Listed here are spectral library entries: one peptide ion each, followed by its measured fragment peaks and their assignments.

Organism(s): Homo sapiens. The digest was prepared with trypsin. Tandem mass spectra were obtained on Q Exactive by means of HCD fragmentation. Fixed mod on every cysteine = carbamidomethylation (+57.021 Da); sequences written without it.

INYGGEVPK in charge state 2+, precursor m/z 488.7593
244.166 (100%) <y2>
183.113 (25%)
228.134 (24%) <b2>
586.318 (22%) <y6>
749.382 (18%) <y7>
226.155 (17%) <y2-H2O>
147.113 (15%) <y1>
537.277 (14%)
407.156 (13%) <int. YGGE>
863.426 (13%) <y8>
211.108 (12%) <b2-NH3>
763.373 (11%)
278.114 (11%) <int. NY>
343.234 (11%) <y3>
244.094 (11%) <int. GGE>
504.173 (10%)
250.119 (10%) <int. NY-CO>
200.139 (10%) <a2>
187.071 (9%) <int. GE>
666.322 (9%)
846.400 (9%) <y8-NH3>
343.164 (9%) <int. GGEV>
521.197 (8%)
529.296 (7%) <y5>
141.102 (6%)
478.231 (6%)
286.141 (6%) <int. GEV>
506.225 (6%)
379.162 (5%)
315.167 (5%)
461.203 (4%)
227.102 (4%)
187.144 (4%)
375.130 (4%)
199.108 (4%)
362.134 (4%)
229.118 (3%) <int. EV>
344.124 (2%)
233.092 (2%)
346.176 (2%)
ID confidence: 99%

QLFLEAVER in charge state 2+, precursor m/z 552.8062
863.457 (100%) <y7>
196.145 (79%)
474.267 (70%) <y4>
716.397 (68%) <y6>
603.310 (60%) <y5>
175.119 (26%) <y1>
242.150 (23%) <b2>
197.128 (23%)
214.154 (21%) <a2>
224.138 (17%) <b2-H2O>
371.209 (14%) <b3-H2O>
551.004 (13%)
233.165 (13%)
158.092 (12%) <y1-NH3>
535.230 (12%)
140.339 (10%)
194.008 (10%)
413.722 (9%)
ID confidence: 99%